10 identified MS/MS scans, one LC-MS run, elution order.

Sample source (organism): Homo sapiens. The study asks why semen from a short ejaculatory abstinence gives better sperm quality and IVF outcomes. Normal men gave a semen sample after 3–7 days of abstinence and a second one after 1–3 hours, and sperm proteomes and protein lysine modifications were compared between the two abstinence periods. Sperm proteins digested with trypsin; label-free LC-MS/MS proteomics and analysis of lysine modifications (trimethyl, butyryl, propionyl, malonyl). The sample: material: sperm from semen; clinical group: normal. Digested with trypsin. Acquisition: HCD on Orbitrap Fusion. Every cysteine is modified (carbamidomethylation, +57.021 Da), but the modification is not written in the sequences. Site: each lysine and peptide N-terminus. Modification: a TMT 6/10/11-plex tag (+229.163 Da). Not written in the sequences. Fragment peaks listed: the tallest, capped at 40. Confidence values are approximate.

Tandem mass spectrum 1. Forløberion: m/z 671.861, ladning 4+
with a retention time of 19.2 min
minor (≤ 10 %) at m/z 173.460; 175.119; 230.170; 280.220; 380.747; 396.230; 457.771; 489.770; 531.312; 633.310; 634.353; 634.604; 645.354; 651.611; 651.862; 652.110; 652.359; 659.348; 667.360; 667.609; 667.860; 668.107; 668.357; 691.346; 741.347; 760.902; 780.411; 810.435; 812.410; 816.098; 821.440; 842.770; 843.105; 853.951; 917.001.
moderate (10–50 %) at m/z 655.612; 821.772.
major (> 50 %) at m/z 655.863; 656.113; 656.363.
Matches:
- KM(ox)EDSVGCLETAEEVKR - highly likely
Peak labels: 175.119 -> y1 | 380.747 -> y4++ | 531.312 -> y7++ | 760.902 -> y11++ | 810.435 -> y12++ | 853.951 -> y13++ | 489.770 -> b4++ | 691.346 -> b8++ | 812.410 -> b10++ | 655.863 -> parent-CH4SO++++ | 667.360 -> parent-H2O++++ | 667.609 -> parent-NH3++++ | 230.170 -> whole tag | 656.113 -> parent-CH4SO++++ iso1 | 656.363 -> parent-CH4SO++++ iso2 | 667.860 -> parent-NH3++++ iso1 | 668.107 -> parent-NH3++++ iso2 | 668.357 -> parent-NH3++++ iso3

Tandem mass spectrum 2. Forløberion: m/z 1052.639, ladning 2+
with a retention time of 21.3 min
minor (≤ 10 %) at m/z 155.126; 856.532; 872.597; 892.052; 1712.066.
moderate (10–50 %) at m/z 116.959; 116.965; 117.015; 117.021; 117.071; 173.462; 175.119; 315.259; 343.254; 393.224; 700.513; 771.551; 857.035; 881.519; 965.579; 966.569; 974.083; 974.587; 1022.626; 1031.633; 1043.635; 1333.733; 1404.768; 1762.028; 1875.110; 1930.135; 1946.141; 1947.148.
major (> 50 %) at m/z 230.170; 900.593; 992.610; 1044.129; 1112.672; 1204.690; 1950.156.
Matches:
- IKAEPDKIEAFR - almost certain
Peak labels: 175.119 -> y1 | 393.224 -> y3 | 992.610 -> y6 | 1204.690 -> y8 | 1333.733 -> y9 | 1404.768 -> y10 | 1762.028 -> y11 | 881.519 -> y11++ | 343.254 -> b1 | 700.513 -> b2 | 771.551 -> b3 | 900.593 -> b4 | 1112.672 -> b6 | 1712.066 -> b9 | 856.532 -> b9++ | 892.052 -> b10++ | 965.579 -> b11++ | 315.259 -> a1 | 872.597 -> a4 | 1043.635 -> parent-H2O++ | 1044.129 -> parent-NH3++ | 230.170 -> whole tag | 857.035 -> b9++ iso1

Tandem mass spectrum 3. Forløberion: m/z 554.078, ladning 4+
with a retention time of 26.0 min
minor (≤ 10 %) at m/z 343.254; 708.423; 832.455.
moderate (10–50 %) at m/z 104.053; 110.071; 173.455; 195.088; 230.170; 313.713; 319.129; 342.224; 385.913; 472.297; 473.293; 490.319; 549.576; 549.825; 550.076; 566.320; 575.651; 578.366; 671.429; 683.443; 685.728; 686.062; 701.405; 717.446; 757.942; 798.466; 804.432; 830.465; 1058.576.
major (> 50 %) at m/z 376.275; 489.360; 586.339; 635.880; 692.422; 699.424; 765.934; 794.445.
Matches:
- LENLMLDKDGHIK - almost certain
Peak labels: 376.275 -> y1 | 489.360 -> y2 | 313.713 -> y3++ | 683.443 -> y4 | 342.224 -> y4++ | 798.466 -> y5 | 578.366 -> y6++ | 385.913 -> y6+++ | 635.880 -> y7++ | 692.422 -> y8++ | 757.942 -> y9++ | 343.254 -> b1 | 472.297 -> b2 | 586.339 -> b3 | 699.424 -> b4 | 830.465 -> b5 | 1058.576 -> b7 | 708.423 -> b8++ | 765.934 -> b9++ | 794.445 -> b10++ | 575.651 -> b11+++ | 671.429 -> a4 | 549.576 -> parent-H2O++++ | 549.825 -> parent-NH3++++ | 195.088 -> int(GH) | 473.293 -> int(DK) | 701.405 -> int(LDKD) | 104.053 -> immonium M | 110.071 -> immonium H | 230.170 -> whole tag | 550.076 -> parent-NH3++++ iso1

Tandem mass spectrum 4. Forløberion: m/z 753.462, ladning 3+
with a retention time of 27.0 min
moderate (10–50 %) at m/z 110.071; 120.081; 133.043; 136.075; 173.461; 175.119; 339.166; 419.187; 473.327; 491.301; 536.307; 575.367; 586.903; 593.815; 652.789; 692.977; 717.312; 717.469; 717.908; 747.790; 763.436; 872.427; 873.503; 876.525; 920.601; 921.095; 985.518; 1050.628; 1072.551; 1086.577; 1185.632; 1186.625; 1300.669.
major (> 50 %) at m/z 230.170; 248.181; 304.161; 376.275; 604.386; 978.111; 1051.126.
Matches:
- KLKDVLLQVDDER - highly likely
Peak labels: 175.119 -> y1 | 304.161 -> y2 | 419.187 -> y3 | 1086.577 -> y9 | 586.903 -> b4++ | 692.977 -> b6++ | 920.601 -> b10++ | 978.111 -> b11++ | 747.790 -> parent-NH3+++ | 230.170 -> whole tag | 921.095 -> b10++ iso1

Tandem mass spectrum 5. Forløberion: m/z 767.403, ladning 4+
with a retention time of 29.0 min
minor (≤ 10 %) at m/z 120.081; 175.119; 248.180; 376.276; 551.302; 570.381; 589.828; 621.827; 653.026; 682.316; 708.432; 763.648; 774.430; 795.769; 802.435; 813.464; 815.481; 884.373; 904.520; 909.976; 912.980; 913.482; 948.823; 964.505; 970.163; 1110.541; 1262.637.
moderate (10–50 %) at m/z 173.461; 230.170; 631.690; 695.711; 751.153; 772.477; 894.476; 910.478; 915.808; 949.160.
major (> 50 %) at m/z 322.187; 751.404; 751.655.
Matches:
- EM(ox)YKTDLEKDIISDTSGDFR - highly likely
Peak labels: 175.119 -> y1 | 322.187 -> y2 | 682.316 -> y6 | 884.373 -> y8 | 1110.541 -> y10 | 912.980 -> y14++ | 621.827 -> b6++ | 653.026 -> b10+++ | 795.769 -> b14+++ | 915.808 -> b18+++ | 751.404 -> parent-CH4SO++++ | 120.081 -> immonium F | 230.170 -> whole tag | 751.655 -> parent-CH4SO++++ iso1 | 913.482 -> y14++ iso1

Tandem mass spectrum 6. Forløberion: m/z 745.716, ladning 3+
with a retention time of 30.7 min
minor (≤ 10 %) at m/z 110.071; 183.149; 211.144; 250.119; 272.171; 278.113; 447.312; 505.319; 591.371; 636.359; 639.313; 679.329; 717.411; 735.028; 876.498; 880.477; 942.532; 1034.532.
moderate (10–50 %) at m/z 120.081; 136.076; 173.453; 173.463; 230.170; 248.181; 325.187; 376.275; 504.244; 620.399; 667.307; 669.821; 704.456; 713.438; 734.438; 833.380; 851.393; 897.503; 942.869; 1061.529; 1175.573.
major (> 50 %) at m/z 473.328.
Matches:
- NCYPSPLNYYNFPK - almost certain
Peak labels: 376.275 -> y1 | 473.328 -> y2 | 620.399 -> y3 | 734.438 -> y4 | 897.503 -> y5 | 504.244 -> b2 | 667.307 -> b3 | 851.393 -> b5 | 1061.529 -> b7 | 1175.573 -> b8 | 717.411 -> y4-NH3 | 880.477 -> y5-NH3 | 833.380 -> b5-H2O | 639.313 -> a3 | 183.149 -> int(PL-CO) | 211.144 -> int(PL) | 250.119 -> int(NY-CO) | 278.113 -> int(NY) | 325.187 -> int(PLN) | 120.081 -> immonium F | 136.076 -> immonium Y | 230.170 -> whole tag

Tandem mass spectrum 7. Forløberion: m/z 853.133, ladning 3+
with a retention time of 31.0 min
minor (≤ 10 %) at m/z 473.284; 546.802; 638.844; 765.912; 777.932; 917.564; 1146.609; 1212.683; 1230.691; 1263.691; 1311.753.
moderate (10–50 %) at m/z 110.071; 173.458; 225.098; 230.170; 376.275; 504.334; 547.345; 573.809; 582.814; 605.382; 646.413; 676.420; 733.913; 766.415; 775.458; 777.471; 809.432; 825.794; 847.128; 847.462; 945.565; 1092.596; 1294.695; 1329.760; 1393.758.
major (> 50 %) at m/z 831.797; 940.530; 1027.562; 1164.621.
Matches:
- FGIVEGLM(ox)TTVHSYTATQK - almost certain
Peak labels: 376.275 -> y1 | 504.334 -> y2 | 605.382 -> y3 | 676.420 -> y4 | 777.471 -> y5 | 940.530 -> y6 | 1027.562 -> y7 | 1164.621 -> y8 | 582.814 -> y8++ | 1263.691 -> y9 | 547.345 -> b3 | 646.413 -> b4 | 775.458 -> b5 | 945.565 -> b7 | 1092.596 -> b8 | 1294.695 -> b10 | 1393.758 -> b11 | 765.912 -> b12++ | 809.432 -> b13++ | 1146.609 -> y8-H2O | 573.809 -> y8-H2O++ | 1230.691 -> b10-CH4SO | 1329.760 -> b11-CH4SO | 917.564 -> a7 | 831.797 -> parent-CH4SO+++ | 847.128 -> parent-H2O+++ | 847.462 -> parent-NH3+++ | 225.098 -> int(HS) | 110.071 -> immonium H | 230.170 -> whole tag | 766.415 -> b12++ iso1

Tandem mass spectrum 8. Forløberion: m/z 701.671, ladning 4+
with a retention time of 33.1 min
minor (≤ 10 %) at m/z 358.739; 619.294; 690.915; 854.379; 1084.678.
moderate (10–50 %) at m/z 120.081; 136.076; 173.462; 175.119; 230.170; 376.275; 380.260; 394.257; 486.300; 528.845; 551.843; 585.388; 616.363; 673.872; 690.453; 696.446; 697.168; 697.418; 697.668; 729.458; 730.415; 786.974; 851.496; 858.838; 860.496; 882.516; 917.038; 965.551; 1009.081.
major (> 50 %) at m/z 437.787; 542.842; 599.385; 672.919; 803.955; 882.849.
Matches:
- EKAPSIIFIDELDAIGTKR - almost certain
Peak labels: 175.119 -> y1 | 690.453 -> y4 | 437.787 -> y6++ | 551.843 -> y8++ | 616.363 -> y9++ | 673.872 -> y10++ | 730.415 -> y11++ | 803.955 -> y12++ | 860.496 -> y13++ | 917.038 -> y14++ | 1009.081 -> y16++ | 358.739 -> b2++ | 394.257 -> b3++ | 486.300 -> b5++ | 1084.678 -> b6 | 542.842 -> b6++ | 599.385 -> b7++ | 672.919 -> b8++ | 729.458 -> b9++ | 786.974 -> b10++ | 851.496 -> b11++ | 965.551 -> b13++ | 697.168 -> parent-H2O++++ | 697.418 -> parent-NH3++++ | 120.081 -> immonium F | 230.170 -> whole tag | 697.668 -> parent-NH3++++ iso1

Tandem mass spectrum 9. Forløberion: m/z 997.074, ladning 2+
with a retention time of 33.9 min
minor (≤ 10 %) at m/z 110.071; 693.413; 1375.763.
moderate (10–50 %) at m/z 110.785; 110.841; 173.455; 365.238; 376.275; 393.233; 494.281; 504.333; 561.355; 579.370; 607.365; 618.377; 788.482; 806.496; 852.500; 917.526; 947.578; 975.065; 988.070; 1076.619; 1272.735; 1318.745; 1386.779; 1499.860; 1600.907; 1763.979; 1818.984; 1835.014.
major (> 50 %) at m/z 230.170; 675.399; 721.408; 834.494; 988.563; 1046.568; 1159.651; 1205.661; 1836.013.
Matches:
- YTLNILEEIGGGQK - almost certain
Peak labels: 376.275 -> y1 | 504.333 -> y2 | 561.355 -> y3 | 618.377 -> y4 | 675.399 -> y5 | 788.482 -> y6 | 917.526 -> y7 | 1046.568 -> y8 | 1159.651 -> y9 | 1272.735 -> y10 | 1386.779 -> y11 | 1499.860 -> y12 | 1600.907 -> y13 | 393.233 -> b1 | 494.281 -> b2 | 607.365 -> b3 | 721.408 -> b4 | 834.494 -> b5 | 947.578 -> b6 | 1076.619 -> b7 | 1205.661 -> b8 | 1318.745 -> b9 | 1375.763 -> b10 | 365.238 -> a1 | 579.370 -> a3 | 693.413 -> a4 | 806.496 -> a5 | 988.070 -> parent-H2O++ | 988.563 -> parent-NH3++ | 230.170 -> whole tag

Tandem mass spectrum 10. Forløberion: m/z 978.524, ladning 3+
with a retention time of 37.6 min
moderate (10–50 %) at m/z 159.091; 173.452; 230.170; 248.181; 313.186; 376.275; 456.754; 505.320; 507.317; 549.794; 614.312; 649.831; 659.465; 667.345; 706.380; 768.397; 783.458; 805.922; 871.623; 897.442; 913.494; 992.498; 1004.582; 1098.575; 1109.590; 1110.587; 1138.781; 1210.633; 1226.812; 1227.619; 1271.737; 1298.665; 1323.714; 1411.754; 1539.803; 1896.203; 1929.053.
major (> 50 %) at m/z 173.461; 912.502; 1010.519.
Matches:
- IQSPQEWEAIQALTVLETCMK - almost certain
Peak labels: 376.275 -> y1 | 507.317 -> y2 | 667.345 -> y3 | 768.397 -> y4 | 897.442 -> y5 | 1010.519 -> y6 | 1109.590 -> y7 | 1210.633 -> y8 | 1323.714 -> y9 | 783.458 -> b5 | 912.502 -> b6 | 1098.575 -> b7 | 1227.619 -> b8 | 1298.665 -> b9 | 1411.754 -> b10 | 1539.803 -> b11 | 992.498 -> y6-H2O | 313.186 -> int(AIQ) | 159.091 -> immonium W | 230.170 -> whole tag